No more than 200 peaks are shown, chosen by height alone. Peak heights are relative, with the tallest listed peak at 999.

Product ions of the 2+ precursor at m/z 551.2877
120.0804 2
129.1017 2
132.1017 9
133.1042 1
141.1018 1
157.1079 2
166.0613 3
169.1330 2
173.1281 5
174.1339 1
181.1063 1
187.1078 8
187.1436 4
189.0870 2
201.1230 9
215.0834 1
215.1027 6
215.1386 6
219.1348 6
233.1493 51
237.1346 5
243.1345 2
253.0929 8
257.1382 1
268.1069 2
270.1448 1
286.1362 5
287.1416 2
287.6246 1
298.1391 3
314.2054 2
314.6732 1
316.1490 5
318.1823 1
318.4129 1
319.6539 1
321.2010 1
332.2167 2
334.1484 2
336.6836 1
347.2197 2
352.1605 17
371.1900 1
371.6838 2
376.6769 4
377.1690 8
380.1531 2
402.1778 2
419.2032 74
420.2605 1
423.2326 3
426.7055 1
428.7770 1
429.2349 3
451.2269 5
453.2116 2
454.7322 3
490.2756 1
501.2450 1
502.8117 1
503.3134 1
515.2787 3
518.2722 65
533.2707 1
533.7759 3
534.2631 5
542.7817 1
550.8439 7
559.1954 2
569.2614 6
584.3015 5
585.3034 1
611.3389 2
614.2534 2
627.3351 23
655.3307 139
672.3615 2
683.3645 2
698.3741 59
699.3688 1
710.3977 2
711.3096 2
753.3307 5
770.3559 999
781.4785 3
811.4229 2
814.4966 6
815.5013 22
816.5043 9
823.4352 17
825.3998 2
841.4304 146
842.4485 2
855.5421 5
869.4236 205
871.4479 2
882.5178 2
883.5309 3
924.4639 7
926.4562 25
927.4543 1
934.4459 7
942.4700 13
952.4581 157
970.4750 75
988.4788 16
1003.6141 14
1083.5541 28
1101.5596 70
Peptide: RFDVHDVTL [firm]
Mods: none | Precursor error: -0.6 ppm | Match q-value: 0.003 | Source protein: Elongation factor 2 (EEF2, P13639) | Location: 701-709 | Order not shown by the fragments: R1-D3
Fragment annotation:
- 120.0804: imm. F
- 132.1017: y1
- 133.1042: y1 isotope
- 173.1281: internal-VT-CO
- 187.1078: internal-DV-CO
- 201.1230: internal-VT
- 215.1027: internal-DV
- 215.1386: y2-H2O
- 233.1493: y2
- 237.1346: internal-VH
- 253.0929: internal-HD
- 298.1391: internal-DVT-H2O
- 314.2054: y3-H2O
- 316.1490: internal-DVT
- 319.6539: b5-NH3++
- 332.2167: y3
- 352.1605: internal-DVH
- 376.6769: b6-H2O++
- 377.1690: b6-NH3++
- 402.1778: b3-NH3
- 419.2032: b3
- 426.7055: b7-NH3++
- 429.2349: y4-H2O
- 451.2269: internal-VHDV
- 453.2116: internal-HDVT
- 490.2756: a4
- 501.2450: b4-NH3
- 518.2722: b4
- 584.3015: y5
- 585.3034: y5 isotope
- 627.3351: a5
- 655.3307: b5
- 753.3307: b6-NH3
- 770.3559: b6
- 841.4304: a7
- 869.4236: b7
- 952.4581: b8-H2O
- 970.4750: b8

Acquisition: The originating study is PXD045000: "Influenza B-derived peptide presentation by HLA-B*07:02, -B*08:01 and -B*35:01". The specimen is from Homo sapiens. Conditions of this sample: strain: C1R.B*07:02; material: B-lymphoblastoid cells; genotype: transfected with HLA-B*07:02; treatment: uninfected; extract: HLA class I peptides immunopurified with W6/32 antibody; fraction: pool 9. These peptides were analyzed without prior protease digestion. Data were collected on Q Exactive.